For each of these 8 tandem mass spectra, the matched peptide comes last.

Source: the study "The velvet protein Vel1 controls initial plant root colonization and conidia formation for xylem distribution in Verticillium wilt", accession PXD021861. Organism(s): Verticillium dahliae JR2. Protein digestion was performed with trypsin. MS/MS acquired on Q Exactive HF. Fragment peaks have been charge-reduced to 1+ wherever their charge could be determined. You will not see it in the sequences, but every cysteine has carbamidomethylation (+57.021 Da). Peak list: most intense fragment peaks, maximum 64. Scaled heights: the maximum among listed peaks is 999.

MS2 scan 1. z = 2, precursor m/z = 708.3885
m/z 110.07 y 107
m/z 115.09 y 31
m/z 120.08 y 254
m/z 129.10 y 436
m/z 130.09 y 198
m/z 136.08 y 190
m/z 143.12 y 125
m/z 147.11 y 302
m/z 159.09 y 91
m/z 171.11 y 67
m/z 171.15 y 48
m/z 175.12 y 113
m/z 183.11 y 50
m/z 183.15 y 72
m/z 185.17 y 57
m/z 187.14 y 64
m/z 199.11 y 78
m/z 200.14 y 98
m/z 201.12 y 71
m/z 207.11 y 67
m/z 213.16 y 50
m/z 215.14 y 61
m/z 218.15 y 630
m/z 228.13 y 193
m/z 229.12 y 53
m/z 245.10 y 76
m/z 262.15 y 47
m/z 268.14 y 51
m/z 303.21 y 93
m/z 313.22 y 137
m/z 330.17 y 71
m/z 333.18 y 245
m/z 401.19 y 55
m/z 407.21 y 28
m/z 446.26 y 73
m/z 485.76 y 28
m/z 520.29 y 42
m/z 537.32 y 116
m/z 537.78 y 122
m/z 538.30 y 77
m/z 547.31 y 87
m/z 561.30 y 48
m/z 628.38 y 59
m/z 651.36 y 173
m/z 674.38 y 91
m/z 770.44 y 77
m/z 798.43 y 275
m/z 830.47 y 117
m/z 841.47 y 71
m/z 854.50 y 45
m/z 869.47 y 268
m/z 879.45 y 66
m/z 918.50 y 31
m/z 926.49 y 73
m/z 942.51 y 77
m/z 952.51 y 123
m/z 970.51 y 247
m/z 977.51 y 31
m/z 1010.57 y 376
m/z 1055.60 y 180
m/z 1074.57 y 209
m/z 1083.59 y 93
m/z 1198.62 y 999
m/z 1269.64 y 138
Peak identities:
1198.62,b11
218.15,y2
129.10,y1-H2O
147.11,y1
798.43,b7
869.47,b8
120.08,imm. F
970.51,b9
333.18,y3
130.09,y1-NH3
228.13,internal IN
1055.60,a10
651.36,b6
1269.64,b12
952.51,b9-H2O
537.32,b5
200.14,y2-H2O
1083.59,b10
547.31,y5
942.51,a9
770.44,a7
446.26,y4
201.12,y2-NH3
841.47,a8
330.17,internal TID
879.45,y8
187.14,internal TI-CO
215.14,internal TI
185.17,internal VI-CO
229.12,internal ID
268.14,b2
213.16,internal VI
520.29,b5-NH3
407.21,b4-NH3
485.76,b9++
Best hit: [-17.0265]-QRGVINFATIDAK
Match confidence: 0.99
Not ruled out: nothing close
Calculated monoisotopic mass: 1414.7569 Da

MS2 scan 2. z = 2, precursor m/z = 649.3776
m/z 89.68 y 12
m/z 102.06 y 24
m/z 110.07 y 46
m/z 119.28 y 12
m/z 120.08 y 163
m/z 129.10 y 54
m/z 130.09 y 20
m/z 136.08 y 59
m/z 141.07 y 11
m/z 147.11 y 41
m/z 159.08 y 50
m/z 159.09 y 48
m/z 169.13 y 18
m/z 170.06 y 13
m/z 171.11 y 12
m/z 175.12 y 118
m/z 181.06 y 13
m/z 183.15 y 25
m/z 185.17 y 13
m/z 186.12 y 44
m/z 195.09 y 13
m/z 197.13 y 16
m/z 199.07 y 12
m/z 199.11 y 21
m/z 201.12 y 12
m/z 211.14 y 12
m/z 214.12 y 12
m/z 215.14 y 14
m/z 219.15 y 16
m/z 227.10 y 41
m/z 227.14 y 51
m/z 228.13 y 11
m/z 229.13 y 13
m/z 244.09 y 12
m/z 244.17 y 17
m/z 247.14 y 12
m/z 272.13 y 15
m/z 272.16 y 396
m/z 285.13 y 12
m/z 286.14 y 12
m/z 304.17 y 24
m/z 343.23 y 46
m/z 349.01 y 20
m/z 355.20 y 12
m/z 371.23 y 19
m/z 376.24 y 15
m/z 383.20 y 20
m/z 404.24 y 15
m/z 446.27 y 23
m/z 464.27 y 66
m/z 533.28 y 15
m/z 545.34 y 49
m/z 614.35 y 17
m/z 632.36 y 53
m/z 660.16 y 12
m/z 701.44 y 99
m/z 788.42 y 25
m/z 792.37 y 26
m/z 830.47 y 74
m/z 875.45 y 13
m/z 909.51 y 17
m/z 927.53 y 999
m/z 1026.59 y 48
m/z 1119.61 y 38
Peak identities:
927.53,y9
272.16,b3
175.12,y1
701.44,y7
830.47,y8
464.27,y9++
159.08,b2
545.34,y5
1026.59,y10
343.23,a4
227.10,internal PE
102.06,imm. E
446.27,y4
199.11,internal PE-CO
383.20,internal VPEG
371.23,b4
169.13,internal VP-CO
244.17,a3
909.51,y9-H2O
197.13,internal VP
229.13,y2-NH3
201.12,internal LS
286.14,internal EGV
171.11,internal GI
141.07,b2-H2O
Best hit: TGIVPEGVVLSAR
Match confidence: 0.99
Not ruled out: nothing close
Calculated monoisotopic mass: 1296.7402 Da

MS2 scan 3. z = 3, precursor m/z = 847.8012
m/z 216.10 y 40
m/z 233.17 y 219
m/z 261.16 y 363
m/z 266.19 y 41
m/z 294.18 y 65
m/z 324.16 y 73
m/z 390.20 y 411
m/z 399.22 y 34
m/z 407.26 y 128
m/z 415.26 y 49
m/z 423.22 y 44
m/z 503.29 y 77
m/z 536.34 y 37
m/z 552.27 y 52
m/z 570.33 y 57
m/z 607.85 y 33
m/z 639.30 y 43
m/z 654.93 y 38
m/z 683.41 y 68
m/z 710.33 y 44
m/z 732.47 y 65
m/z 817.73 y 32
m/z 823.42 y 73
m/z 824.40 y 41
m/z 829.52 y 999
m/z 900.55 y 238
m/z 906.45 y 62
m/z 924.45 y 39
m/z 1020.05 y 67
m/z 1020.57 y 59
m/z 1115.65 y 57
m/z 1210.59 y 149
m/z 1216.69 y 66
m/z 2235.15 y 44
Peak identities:
829.52,y7
390.20,b3
261.16,b2
900.55,y8
233.17,a2
407.26,internal PPVL
503.29,b4
324.16,internal PPE
683.41,internal PPVLYI
1020.05,y19++
1216.69,y11
294.18,internal PPV
732.47,y6
1115.65,y10
552.27,internal PPEVE
415.26,y7++
639.30,internal PPEVES
216.10,internal SQ
536.34,y4
Best hit: LFELPPEVESALTSQAPPVLYIK
Match confidence: 0.90
Not ruled out: nothing close
Calculated monoisotopic mass: 2540.3778 Da

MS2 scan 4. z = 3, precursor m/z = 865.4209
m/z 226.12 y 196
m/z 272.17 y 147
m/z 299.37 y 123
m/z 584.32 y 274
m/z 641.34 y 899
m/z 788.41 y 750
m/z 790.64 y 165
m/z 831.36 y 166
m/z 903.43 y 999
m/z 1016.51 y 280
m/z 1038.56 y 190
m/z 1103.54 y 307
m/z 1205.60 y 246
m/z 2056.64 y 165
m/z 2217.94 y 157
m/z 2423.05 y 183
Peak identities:
903.43,y8
641.34,y6
788.41,y7
1103.54,y10
1016.51,y9
584.32,y5
226.12,internal PQ
831.36,b7-NH3
272.17,y2
Best hit: NFDPQFVQDVSLTSIDFGPNTPR
Match confidence: 0.90
Not ruled out: nothing close
Calculated monoisotopic mass: 2593.2449 Da

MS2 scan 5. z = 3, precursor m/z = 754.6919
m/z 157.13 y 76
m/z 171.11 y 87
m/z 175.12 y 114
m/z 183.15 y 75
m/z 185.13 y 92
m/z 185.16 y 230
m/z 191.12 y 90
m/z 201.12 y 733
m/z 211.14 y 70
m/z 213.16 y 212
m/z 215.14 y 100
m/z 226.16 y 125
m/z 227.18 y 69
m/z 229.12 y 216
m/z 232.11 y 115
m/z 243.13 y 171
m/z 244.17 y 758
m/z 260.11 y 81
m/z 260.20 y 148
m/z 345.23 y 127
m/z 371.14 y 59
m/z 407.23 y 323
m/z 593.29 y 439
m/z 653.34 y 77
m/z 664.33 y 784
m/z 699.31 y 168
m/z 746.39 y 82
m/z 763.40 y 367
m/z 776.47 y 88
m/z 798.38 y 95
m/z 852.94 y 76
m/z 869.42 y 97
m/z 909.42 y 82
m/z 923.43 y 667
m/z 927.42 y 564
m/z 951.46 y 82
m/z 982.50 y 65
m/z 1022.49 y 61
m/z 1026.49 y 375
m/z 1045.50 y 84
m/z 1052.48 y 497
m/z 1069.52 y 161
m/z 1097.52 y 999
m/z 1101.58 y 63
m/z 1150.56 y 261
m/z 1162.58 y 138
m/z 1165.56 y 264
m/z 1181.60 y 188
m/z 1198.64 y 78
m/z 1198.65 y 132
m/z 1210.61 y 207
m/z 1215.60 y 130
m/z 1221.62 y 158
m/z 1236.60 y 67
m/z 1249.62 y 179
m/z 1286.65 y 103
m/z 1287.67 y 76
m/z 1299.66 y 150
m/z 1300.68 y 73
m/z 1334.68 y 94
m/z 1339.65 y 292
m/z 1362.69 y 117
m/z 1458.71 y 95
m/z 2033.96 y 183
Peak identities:
1097.52,b11
664.33,y6
244.17,y2
201.12,a2
923.43,y8
927.42,b9
1052.48,y9
593.29,y5
1026.49,b10
763.40,y7
407.23,y3
1339.65,b13
1165.56,y10
229.12,b2
1210.61,b12
2033.96,y19
243.13,internal LE
226.16,y2-H2O
232.11,internal CV-CO
215.14,internal LT
185.13,internal AL
171.11,internal VA
260.11,internal CV
157.13,internal AL-CO
1236.60,y11
Best hit: DLTDGRGPDVALECVAGEYPK
Match confidence: 0.99
Not ruled out: nothing close
Calculated monoisotopic mass: 2261.0634 Da
From protein: Alcohol dehydrogenase-like N-terminal domain-containing protein (BJF96_g962, A0A2J8EAS2)

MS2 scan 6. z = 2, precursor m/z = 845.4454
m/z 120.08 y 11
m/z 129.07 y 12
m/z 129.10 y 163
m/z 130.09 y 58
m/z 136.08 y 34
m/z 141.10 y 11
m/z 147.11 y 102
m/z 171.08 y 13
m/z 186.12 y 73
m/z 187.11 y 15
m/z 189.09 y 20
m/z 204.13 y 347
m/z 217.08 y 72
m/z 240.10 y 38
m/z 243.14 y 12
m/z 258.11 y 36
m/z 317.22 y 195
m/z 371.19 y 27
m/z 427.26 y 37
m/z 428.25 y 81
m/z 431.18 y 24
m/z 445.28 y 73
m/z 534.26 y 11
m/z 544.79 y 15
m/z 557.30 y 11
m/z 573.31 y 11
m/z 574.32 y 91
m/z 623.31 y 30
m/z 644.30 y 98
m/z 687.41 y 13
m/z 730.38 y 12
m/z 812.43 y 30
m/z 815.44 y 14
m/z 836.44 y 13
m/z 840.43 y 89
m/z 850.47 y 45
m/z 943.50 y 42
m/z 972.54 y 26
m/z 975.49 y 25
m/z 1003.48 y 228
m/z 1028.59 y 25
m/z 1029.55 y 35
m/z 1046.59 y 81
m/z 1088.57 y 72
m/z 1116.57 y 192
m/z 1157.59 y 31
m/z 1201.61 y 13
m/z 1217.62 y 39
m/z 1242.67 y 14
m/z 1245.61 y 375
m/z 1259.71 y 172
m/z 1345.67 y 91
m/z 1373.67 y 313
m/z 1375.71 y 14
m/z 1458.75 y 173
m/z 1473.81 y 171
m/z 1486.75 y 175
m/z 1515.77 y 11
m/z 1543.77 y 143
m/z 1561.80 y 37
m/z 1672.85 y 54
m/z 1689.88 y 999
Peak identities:
1689.88,precursor
1245.61,b11
204.13,y2
1373.67,b12
1003.48,b9
317.22,y3
1116.57,b10
1486.75,b13
1458.75,a13
1259.71,y11
1473.81,y13
129.10,y1-H2O
1543.77,b14
147.11,y1
644.30,b6
574.32,y5
1345.67,a12
840.43,b8
1046.59,y9
428.25,y4-NH3
186.12,y2-H2O
445.28,y4
1088.57,a10
217.08,b2
130.09,y1-NH3
850.47,y7
1217.62,a11
240.10,internal EQ-H2O
427.26,y4-H2O
258.11,internal EQ
136.08,imm. Y
812.43,a8
623.31,b11++
371.19,internal IEQ
975.49,a9
431.18,b4
189.09,a2
187.11,y2-NH3
687.41,y6
836.44,precursor-H2O++
730.38,internal PVYIEQ
243.14,internal IE
534.26,internal YIEQ
1515.77,a14
Best hit: TDVDGRPVYIEQLGK
Match confidence: 0.99
Not ruled out: nothing close
Calculated monoisotopic mass: 1688.8733 Da

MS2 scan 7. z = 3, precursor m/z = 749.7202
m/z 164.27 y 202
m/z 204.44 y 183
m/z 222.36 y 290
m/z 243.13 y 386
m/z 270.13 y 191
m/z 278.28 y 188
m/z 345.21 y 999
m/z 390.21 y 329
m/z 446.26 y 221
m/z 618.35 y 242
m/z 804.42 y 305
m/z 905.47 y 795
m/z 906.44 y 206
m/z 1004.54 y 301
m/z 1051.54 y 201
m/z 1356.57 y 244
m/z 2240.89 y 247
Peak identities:
345.21,y3
905.47,y8
243.13,internal LE
804.42,y7
1004.54,y9
618.35,y6
446.26,y4
Best hit: SGKGPDTITSGLEVTWTATPTK
Match confidence: 0.90
Not ruled out: nothing close
Calculated monoisotopic mass: 2246.1430 Da
From protein: Catalase-peroxidase (katG, A0A2J8CR15)

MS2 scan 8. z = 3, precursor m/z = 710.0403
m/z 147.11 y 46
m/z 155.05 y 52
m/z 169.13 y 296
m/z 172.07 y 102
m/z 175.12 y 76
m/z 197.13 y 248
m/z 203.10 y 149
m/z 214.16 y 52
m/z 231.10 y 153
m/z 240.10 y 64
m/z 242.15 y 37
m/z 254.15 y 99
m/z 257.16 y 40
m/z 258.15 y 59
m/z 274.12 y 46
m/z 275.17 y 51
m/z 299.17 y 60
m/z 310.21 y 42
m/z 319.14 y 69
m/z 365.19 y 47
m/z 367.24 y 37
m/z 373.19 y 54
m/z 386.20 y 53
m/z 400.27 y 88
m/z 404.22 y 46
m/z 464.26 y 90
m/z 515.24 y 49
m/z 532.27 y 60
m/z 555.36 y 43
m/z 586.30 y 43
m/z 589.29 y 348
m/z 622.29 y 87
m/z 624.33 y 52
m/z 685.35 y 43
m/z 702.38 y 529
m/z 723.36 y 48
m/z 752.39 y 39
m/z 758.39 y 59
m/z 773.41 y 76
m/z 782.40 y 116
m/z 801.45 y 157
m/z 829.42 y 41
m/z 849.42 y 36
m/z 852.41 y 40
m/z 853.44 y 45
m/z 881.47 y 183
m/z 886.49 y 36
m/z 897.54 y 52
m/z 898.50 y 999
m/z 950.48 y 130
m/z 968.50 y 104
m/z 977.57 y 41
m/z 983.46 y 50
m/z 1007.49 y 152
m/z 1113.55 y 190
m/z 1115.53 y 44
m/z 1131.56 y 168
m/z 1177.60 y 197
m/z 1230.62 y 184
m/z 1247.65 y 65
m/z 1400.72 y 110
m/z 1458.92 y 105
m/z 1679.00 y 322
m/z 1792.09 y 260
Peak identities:
898.50,y8
702.38,y6
589.29,y5
169.13,internal VP-CO
197.13,internal VP
1113.55,b10-H2O
1230.62,b11
881.47,b8
1131.56,b10
801.45,y7
950.48,b9-H2O
782.40,b7
968.50,b9
172.07,b2
464.26,internal VNIH
319.14,b3
1247.65,y11
299.17,internal IGQ
532.27,y4
258.15,y2-NH3
386.20,y3-H2O
155.05,b2-NH3
624.33,y11++
275.17,y2
365.19,internal NIH
404.22,y3
147.11,y1
685.35,y6-NH3
310.21,internal PVI
257.16,y2-H2O
367.24,internal PVIG
Best hit: GNFVNIHVSYVPVIGQEQK
Match confidence: 0.90
Not ruled out: nothing close
Calculated monoisotopic mass: 2127.1113 Da
From protein: CTP synthase (BJF96_g10415, A0A2J8DRB2)